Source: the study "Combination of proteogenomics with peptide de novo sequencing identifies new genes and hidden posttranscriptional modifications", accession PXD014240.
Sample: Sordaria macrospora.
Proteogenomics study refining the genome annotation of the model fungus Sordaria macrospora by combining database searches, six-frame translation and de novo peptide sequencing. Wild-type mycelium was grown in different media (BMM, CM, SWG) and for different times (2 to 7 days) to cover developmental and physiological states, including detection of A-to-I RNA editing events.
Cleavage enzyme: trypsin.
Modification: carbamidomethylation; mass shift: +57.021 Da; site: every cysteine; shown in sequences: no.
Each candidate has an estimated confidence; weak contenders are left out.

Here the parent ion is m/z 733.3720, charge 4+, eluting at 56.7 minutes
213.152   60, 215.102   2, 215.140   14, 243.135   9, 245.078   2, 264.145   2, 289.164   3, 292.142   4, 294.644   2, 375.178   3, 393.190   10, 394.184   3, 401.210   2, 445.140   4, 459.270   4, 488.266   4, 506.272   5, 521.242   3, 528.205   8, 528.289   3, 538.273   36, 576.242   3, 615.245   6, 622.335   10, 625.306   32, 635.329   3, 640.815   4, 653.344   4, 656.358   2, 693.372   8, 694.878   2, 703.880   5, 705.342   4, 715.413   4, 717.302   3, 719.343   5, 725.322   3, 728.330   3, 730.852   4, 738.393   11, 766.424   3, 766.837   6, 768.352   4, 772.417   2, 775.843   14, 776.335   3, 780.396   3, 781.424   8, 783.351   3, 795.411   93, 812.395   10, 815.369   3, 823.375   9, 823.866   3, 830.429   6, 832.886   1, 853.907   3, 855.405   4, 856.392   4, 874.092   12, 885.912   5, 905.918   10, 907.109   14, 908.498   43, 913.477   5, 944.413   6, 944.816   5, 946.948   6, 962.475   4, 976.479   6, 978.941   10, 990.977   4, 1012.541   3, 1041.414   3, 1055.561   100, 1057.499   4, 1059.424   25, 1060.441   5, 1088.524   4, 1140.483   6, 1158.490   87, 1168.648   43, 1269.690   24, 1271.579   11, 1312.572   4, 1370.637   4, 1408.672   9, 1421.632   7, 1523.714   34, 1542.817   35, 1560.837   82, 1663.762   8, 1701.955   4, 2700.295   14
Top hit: VLVDESLSHSSTDPGHTIFLGLSPHER, 90%
Modified residues: none
Calculated monoisotopic mass: 2929.4570 Da
Bonds covered: 10 of 26
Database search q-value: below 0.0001
From protein: Uncharacterized protein (SMACR_08935, A0A8S8ZPW9)
Location: 424-450
Order not fixed by the main ion series: V1-D13, P14-G15, P24-R27
Marked peaks:
215.102 → int. VD
215.140 → int. TI
245.078 → int. DE
292.142 → int. PGH
393.190 → int. PGHT
506.272 → int. PGHTI
521.242 → y(4)-NH3
528.289 → y(9)++
538.273 → y(4)
625.306 → y(5)
653.344 → int. PGHTIF
694.878 → y(12)-H2O++
703.880 → y(12)++
738.393 → y(6)
772.417 → y(14)-NH3++
795.411 → y(7)
908.498 → y(8)
1055.561 → y(9)
1168.648 → y(10)
1269.690 → y(11)
1370.637 → b(13)
1542.817 → y(14)-H2O
1560.837 → y(14)
2700.295 → y(25)-H2O